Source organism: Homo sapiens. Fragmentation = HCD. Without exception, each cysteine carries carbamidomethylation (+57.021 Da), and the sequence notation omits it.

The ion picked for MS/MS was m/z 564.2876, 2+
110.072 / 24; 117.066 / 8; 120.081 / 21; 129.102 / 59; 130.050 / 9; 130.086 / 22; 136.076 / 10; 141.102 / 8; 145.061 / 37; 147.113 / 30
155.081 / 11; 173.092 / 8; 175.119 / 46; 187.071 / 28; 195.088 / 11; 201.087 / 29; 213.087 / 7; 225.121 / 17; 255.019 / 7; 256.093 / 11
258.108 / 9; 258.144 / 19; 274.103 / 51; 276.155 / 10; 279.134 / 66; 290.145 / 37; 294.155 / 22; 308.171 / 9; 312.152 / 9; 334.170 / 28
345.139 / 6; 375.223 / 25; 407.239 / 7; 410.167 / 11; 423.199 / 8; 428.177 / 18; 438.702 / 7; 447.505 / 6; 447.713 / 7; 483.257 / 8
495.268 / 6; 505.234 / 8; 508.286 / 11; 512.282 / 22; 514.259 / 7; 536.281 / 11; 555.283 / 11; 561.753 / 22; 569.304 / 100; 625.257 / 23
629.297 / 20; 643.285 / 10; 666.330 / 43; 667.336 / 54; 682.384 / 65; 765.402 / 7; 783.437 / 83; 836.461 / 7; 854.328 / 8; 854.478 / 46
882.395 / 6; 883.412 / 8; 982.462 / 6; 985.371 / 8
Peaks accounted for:
* 147.113 = y1 +K
* 276.155 = y2 +E
* 375.223 = y3 +V
* 512.282 = y4 +H
* 569.304 = y5 +G
* 682.384 = y6 +I
* 783.437 = y7 +T
* 854.478 = y8 +A
* 145.061 = b2 +SG
* 274.103 = b3 +E
* 345.139 = b4 +A
* 129.102 = y1-18
* 130.086 = y1-17
* 258.144 = y2-18
* 836.461 = y8-18
* 483.257 = y9-18^2+
* 256.093 = b3-18
* 428.177 = b5-18
* 117.066 = a2
* 555.283 = p-18^2+
* 155.081 = AT-18 internal
* 173.092 = AT internal
* 187.071 = GE internal
* 195.088 = GH internal
* 201.087 = EA internal
* 258.108 = GEA internal
* 294.155 = GHV internal
* 308.171 = IGH internal
* 407.239 = IGHV internal
* 423.199 = GHVE internal
* 110.072 = immonium H
Proposed peptide: SGEATIGHVEK - secure
PTMs: none
Elemental formula: C47H78N14O18
Share of listed intensity explained: 59%
Observed mass: 1126.561 Da
Order not shown by the fragments: S1-G2